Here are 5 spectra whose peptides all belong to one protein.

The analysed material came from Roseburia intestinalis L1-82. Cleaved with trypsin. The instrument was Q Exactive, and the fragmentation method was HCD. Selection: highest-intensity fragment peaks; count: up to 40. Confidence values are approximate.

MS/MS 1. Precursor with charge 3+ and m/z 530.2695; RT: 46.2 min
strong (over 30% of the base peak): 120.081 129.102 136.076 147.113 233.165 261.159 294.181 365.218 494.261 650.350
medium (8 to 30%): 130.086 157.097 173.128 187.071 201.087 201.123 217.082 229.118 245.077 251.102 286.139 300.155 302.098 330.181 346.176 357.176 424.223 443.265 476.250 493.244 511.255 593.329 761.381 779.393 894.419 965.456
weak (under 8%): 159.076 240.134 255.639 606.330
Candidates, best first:
1) FLYSIADEGVEAFK - very high
Peak annotations: y(1) +K 147.11 | y(2) +F 294.18 | y(3) +A 365.22 | y(4) +E 494.26 | y(5) +V 593.33 | y(6) +G 650.35 | y(7) +E 779.39 | y(8) +D 894.42 | y(9) +A 965.46 | b(2) +FL 261.16 | b(3) +Y 424.22 | b(4) +S 511.26 | y(1)-H2O 129.10 | y(1)-NH3 130.09 | y(4)-H2O 476.25 | y(7)-H2O 761.38 | b(4)-H2O 493.24 | b(5)-H2O 606.33 | a(2) 233.17 | int GV 157.10 | int AD-CO 159.08 | int SI-CO 173.13 | int AD 187.07 | int EA 201.09 | int SI 201.12 | int DE-CO 217.08 | int VE 229.12 | int DE 245.08 | int YS 251.10 | int EGV 286.14 | int IAD 300.16 | int DEG 302.10 | int GVEA 357.18 | imm. F 120.08 | imm. Y 136.08

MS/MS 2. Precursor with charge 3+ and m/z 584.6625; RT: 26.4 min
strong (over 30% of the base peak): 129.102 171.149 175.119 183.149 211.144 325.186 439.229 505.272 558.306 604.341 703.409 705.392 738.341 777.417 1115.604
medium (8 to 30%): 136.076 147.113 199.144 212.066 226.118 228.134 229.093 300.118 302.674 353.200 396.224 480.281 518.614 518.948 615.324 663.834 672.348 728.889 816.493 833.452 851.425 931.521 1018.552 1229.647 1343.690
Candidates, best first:
1) VVPINNPSDLVVSKDR - very high
Peak annotations: y(1) +R 175.12 | y(4) +SKD 505.27 | y(5) +V 604.34 | y(5)²⁺ 302.67 | y(6) +V 703.41 | y(7) +L 816.49 | y(8) +D 931.52 | y(9) +S 1018.55 | y(10) +P 1115.60 | y(10)²⁺ 558.31 | y(11) +N 1229.65 | y(11)²⁺ 615.32 | y(12) +N 1343.69 | y(12)²⁺ 672.35 | y(13)²⁺ +I 728.89 | y(14)²⁺ +P 777.42 | y(14)³⁺ 518.61 | b(2) +VV 199.14 | y(12)-NH3²⁺ 663.83 | a(2) 171.15 | int PI-CO 183.15 | int PI 211.14 | int IN 228.13 | int NN 229.09 | int PSD 300.12 | int PIN 325.19 | int PINN 439.23 | y(14)³⁺ M+1 518.95

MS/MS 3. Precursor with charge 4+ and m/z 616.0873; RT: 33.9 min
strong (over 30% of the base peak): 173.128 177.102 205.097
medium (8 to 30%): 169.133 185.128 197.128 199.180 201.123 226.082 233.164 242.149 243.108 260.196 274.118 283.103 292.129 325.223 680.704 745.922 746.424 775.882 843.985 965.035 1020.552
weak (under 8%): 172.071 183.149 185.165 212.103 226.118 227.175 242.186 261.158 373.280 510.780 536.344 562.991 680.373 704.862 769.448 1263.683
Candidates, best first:
1) GFSLQNGAPVKVDKPNC[+57.0215]IYILK - very high
Peak annotations: y(2) +LK 260.20 | y(3) +I 373.28 | y(4) +Y 536.34 | y(8) 1020.55 | y(8)²⁺ 510.78 | y(10) +DK 1263.68 | y(12)²⁺ +KV 745.92 | y(14)²⁺ +PV 843.99 | y(14)³⁺ 562.99 | y(17)²⁺ +NGA 965.04 | b(2) +GF 205.10 | b(3) +S 292.13 | y(2)-H2O 242.19 | b(3)-H2O 274.12 | a(2) 177.10 | int PV-CO 169.13 | int NG 172.07 | int SL-CO 173.13 | int PV 197.13 | int IL-CO 199.18 | int SL 201.12 | int PN 212.10 | int GAP 226.12 | int IL 227.18 | int LQ 242.15 | int QN 243.11 | int PVK 325.22 | y(12)²⁺ M+1 746.42

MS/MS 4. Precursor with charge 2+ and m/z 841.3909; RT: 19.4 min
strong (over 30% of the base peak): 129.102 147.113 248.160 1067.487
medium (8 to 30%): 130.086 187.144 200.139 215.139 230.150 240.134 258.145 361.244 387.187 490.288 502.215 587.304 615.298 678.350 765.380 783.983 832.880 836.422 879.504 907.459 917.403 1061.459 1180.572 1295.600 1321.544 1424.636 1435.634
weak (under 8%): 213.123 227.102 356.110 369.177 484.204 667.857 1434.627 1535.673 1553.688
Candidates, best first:
1) KEEDIC[+57.0215]AASGMEITK - very high
Peak annotations: y(1) +K 147.11 | y(2) +T 248.16 | y(3) +I 361.24 | y(4) +E 490.29 | y(6) +GM 678.35 | y(7) +S 765.38 | y(8) +A 836.42 | y(9) +A 907.46 | y(10) +C[+57.0215] 1067.49 | y(11) +I 1180.57 | y(12) +D 1295.60 | y(13) +E 1424.64 | y(14) +E 1553.69 | b(2) +KE 258.15 | b(3) +E 387.19 | b(4) +D 502.22 | b(5) +I 615.30 | b(8) +C[+57.0215]AA 917.40 | b(10) +SG 1061.46 | b(12) +ME 1321.54 | b(13) +I 1434.63 | b(14) +T 1535.67 | y(1)-H2O 129.10 | y(1)-NH3 130.09 | b(2)-H2O 240.13 | b(3)-H2O 369.18 | b(4)-H2O 484.20 | a(2) 230.15 | a(5) 587.30 | p-NH3²⁺ 832.88 | int IT-CO 187.14 | int IT 215.14

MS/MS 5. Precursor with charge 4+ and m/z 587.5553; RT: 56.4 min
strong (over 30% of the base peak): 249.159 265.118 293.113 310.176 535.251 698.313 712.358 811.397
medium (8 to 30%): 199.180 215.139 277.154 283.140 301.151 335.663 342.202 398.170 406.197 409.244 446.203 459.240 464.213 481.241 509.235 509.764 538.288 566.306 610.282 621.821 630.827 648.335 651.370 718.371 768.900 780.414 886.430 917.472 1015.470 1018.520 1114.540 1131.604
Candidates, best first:
1) DGKYAYILYELTHEIEVYK - very high
Peak annotations: y(2) +YK 310.18 | y(3) +V 409.24 | y(4) +E 538.29 | y(5) +I 651.37 | y(6) +E 780.41 | y(7) +H 917.47 | y(7)²⁺ 459.24 | y(8) +T 1018.52 | y(8)²⁺ 509.76 | y(9) +L 1131.60 | y(9)²⁺ 566.31 | y(10)²⁺ +E 630.83 | y(11)²⁺ +Y 712.36 | y(12)²⁺ +L 768.90 | b(3) +DGK 301.15 | b(4) +Y 464.21 | b(5) +A 535.25 | b(6) +Y 698.31 | b(7) +I 811.40 | y(10)-H2O²⁺ 621.82 | b(3)-H2O 283.14 | b(4)-H2O 446.20 | int LT 215.14 | int YI-CO 249.16 | int YE-CO 265.12 | int YI 277.15 | int YE 293.11 | int IEV 342.20 | int YAY 398.17 | int LYE 406.20 | int ELTH 481.24 | int HEIE 509.24

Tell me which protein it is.
6-phosphogluconolactonase (pgl_2, C7GD36).

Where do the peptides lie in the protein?
VVPINNPSDLVVSKDR (38-53), FLYSIADEGVEAFK (55-68), DGKYAYILYELTHEIEVYK (202-220), KEEDICAASGMEITK (242-256), GFSLQNGAPVKVDKPNCIYILK (328-349).

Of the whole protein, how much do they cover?
Coverage by residue: 86 of 352 (24%).